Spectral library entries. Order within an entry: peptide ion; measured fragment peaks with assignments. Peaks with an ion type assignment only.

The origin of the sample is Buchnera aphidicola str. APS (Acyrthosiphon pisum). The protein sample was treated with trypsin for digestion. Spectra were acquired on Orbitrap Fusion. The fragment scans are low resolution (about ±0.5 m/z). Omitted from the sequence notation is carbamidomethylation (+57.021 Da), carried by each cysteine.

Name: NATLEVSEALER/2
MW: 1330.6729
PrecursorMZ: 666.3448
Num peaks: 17
158.1 353 a2+ or y1-NH3+
169.1 171 b2-NH3+
175.2 502 y1+
186.1 405 b2+
269.1 526 b3-H2O+
287.2 188 b3+
382.3 168 b4-H2O+
617.3 220 y5+
697.4 279 b7-H2O+
704.4 782 y6+
803.5 715 y7+
804.5 179 y7+ isotope
932.5 999 y8+
933.6 287 y8+ isotope
1045.6 802 y9+
1046.5 287 y9+ isotope
1146.7 386 y10+
Chance of being right: 99%

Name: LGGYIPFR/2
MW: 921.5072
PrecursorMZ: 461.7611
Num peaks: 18
120.1 118 immonium F
136.0 266 immonium Y
143.1 72 a2+
157.2 66 y1-H2O+
175.2 342 y1+
305.2 70 y2-NH3+
391.3 59 b4+
401.3 59 y3-H2O+
402.2 329 y3-NH3+
419.3 637 y3+
420.2 95 y3+ isotope
532.3 257 y4+
533.4 60 y4+ isotope
695.5 86 y5+
752.4 405 y6+
753.4 128 y6+ isotope
809.5 999 y7+
810.5 276 y7+ isotope
Chance of being right: 99%

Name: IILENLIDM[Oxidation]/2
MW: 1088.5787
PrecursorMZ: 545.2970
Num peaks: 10
166.1 497 y1+
199.1 613 a2+
209.1 144 b2-H2O+
227.2 319 b2+
281.1 999 y2+
340.3 201 b3+
394.1 142 y3+
566.3 229 b5-NH3+
583.4 318 b5+
696.5 165 b6+
Chance of being right: 99%

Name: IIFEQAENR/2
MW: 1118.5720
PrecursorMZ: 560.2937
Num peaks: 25
120.1 150 immonium F
175.1 202 y1+
199.2 508 a2+
227.3 225 b2+
272.2 56 y2-NH3+
289.2 100 y2+
374.2 37 b3+
401.3 277 y3-NH3+
402.3 57 y3-NH3+ isotope
418.3 35 y3+
489.3 111 y4+
600.4 70 y5-NH3+
617.3 217 y5+
618.3 45 y5+ isotope
728.5 53 y6-H2O+
746.4 236 y6+
747.4 50 y6+ isotope
831.6 116 b7+
832.6 62 b7+ isotope
876.4 72 y7-NH3+
877.5 38 y7-NH3+ isotope
893.5 999 y7+
894.5 211 y7+ isotope
1006.6 99 y8+
1007.6 38 y8+ isotope
Chance of being right: 99%